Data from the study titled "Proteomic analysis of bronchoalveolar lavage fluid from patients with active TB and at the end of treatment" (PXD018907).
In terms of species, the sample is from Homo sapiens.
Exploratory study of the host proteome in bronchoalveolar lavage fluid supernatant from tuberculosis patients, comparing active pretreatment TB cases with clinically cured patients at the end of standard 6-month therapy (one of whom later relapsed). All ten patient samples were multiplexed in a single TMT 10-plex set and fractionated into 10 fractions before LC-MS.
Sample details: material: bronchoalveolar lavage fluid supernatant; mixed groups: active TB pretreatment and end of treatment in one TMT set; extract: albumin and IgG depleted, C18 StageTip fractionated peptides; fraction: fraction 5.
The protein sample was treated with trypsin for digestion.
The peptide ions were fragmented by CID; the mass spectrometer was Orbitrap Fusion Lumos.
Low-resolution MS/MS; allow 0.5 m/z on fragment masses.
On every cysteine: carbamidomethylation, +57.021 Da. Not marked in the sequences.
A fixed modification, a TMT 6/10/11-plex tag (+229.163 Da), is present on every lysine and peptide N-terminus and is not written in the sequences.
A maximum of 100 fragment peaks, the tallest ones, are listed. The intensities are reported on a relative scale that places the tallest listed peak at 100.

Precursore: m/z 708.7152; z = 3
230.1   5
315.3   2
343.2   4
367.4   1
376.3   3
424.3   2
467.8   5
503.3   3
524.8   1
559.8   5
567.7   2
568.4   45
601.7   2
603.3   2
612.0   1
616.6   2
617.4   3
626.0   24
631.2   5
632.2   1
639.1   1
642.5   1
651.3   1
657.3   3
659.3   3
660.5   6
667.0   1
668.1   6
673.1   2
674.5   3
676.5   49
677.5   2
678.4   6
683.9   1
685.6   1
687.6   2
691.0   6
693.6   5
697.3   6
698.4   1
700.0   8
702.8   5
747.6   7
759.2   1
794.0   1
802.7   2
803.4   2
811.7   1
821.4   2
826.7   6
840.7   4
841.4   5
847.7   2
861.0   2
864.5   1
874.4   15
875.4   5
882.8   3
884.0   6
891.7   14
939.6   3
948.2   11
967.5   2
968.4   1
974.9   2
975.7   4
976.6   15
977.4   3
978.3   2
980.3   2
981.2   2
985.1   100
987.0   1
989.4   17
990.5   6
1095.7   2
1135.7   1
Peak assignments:
- 376.3: y(1) +K
- 467.8: y(4)++ +SNK
- 568.4: y(6)++ +SN
- 626.0: y(7)++ +D
- 747.6: y(10)++ +AGD
- 891.7: y(12)++ +CQ
- 343.2: b(1) +L
- 503.3: b(2) +C
- 874.4: b(6)
- 989.4: b(7) +D
- 603.3: a(3)
- 875.4: b(6) 13C
- 990.5: b(7) 13C
Interpretation: LCQAGDDSNSNKK, probability 99%
PTMs: only the fixed ones
Elemental formula: C79[13C]12H153N22[15N]3O30S
Matched intensity: 30%
Cleavages seen: 7 of 12
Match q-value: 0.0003
Source protein: Polymeric immunoglobulin receptor (PIGR, P01833)
Protein positions: 219-231
Species: Homo sapiens
Specificity: one end was not made by the enzyme